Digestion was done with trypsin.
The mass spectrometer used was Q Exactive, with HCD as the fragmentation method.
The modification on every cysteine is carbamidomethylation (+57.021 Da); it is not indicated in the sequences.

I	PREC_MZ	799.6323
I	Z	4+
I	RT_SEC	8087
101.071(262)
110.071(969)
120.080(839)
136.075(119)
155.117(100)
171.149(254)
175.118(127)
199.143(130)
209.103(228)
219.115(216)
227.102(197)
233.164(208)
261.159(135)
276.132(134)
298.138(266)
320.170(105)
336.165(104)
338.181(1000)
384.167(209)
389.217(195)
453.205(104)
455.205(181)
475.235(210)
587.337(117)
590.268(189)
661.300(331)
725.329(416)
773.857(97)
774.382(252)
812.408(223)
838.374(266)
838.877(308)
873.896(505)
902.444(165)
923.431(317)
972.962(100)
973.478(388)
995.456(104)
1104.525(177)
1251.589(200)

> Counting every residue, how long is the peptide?
Number of residues: 28.

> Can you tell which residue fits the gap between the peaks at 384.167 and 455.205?
That is a gap of 71.038, so it matches alanine (A) (residue mass 71.037).

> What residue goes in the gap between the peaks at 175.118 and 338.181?
The peaks are 163.063 apart, matching tyrosine (Y) with residue mass 163.063.

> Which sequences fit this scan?
M[Oxidation]VHAPIFHVNGDDPEAVVFMAQLAHDYR
Estimated probability: 99%

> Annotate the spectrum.
imm. Q (101.071), imm. H (110.071), imm. F (120.080), imm. Y (136.075), int VV-CO (171.149), y1 (175.118), int VV (199.143), int HA (209.103), a2 (219.115), int PE (227.102), int IF-CO (233.164), int IF (261.159), int PEA (298.138), y2-H2O (320.170), y2 (338.181), b3 (384.167), y3 (453.205), b4 (455.205), b8 2+ (475.235), y4 (590.268), y5 (661.300), b13 2+ (725.329), b14 2+ (773.857), y6 (774.382), b7 (812.408), b15 2+ (838.374), b15 2+ 13C (838.877), b16 2+ (873.896), y7 (902.444), b17 2+ (923.431), b18 2+ (972.962), y8 (973.478), y9 (1104.525), y10 (1251.589)